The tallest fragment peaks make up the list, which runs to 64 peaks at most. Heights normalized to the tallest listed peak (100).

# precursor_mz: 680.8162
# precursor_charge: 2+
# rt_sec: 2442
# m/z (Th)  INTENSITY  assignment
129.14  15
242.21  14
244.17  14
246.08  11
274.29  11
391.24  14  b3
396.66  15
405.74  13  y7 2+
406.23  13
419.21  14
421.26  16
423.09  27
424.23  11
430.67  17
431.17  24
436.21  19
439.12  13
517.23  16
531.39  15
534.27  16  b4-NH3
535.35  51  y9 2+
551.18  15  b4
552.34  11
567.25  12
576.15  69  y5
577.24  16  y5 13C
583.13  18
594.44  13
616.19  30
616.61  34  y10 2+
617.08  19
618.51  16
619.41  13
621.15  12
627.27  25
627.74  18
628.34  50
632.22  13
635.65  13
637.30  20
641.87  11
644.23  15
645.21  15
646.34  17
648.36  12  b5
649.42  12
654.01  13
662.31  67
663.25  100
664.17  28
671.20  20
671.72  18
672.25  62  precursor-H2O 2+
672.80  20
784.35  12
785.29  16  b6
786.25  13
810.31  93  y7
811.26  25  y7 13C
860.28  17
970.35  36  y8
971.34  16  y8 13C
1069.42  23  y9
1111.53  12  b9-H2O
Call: KYVC[+57.0215]PHPSC[+57.0215]GR [99%]
Mods: carbamidomethylation on C4 and carbamidomethylation on C9; Molecular formula: C57H89N19O16S2; Calculated mass: 1359.6176 Da; Intensity explained: 36%; Backbone bonds with an ion: 6 of 10; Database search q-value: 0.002; Stretches of unproven order: P7-R11

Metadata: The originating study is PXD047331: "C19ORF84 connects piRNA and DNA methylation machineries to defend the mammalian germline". The sample derives from Mus musculus. Protease for the digest: trypsin. Fragmentation was carried out by HCD, with Orbitrap Fusion Lumos as the instrument. Fragments were measured at unit resolution, so match them within 0.5 m/z.